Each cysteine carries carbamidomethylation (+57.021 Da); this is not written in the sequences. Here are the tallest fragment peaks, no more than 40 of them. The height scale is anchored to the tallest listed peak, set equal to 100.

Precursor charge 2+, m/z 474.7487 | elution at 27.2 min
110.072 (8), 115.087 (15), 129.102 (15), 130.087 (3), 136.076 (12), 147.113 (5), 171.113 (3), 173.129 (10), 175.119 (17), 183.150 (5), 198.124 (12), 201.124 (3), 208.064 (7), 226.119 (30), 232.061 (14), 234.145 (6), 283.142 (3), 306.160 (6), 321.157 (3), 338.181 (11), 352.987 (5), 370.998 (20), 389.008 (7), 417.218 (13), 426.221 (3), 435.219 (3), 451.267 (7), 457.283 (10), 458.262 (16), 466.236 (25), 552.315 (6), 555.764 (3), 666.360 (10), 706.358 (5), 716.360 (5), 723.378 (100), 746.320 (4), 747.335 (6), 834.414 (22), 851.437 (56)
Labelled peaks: 175.119: y1, 338.181: y2, 451.267: y3, 552.315: y4, 666.360: y5, 723.378: y6, 851.437: y7, 426.221: y7++, 226.119: b2, 283.142: b3, 321.157: y2-NH3, 706.358: y6-NH3, 834.414: y7-NH3, 417.218: y7-H2O++, 198.124: a2, 466.236: prec-NH3++, 136.076: immonium Y
Match: PQGNTIYR
Probability correct: 99%
Chemical formula: C41H65N13O13; Precursor error: +0.4 ppm; Share of listed intensity explained: 65%; Bond coverage: 7 of 7; Source protein: Transmembrane emp24 domain-containing protein 3 (TMED3, Q9Y3Q3); Residues: 72-79; Organism: Homo sapiens; Residues whose order the peaks leave open: none

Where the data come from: Sample: Homo sapiens. The data were collected using HCD fragmentation.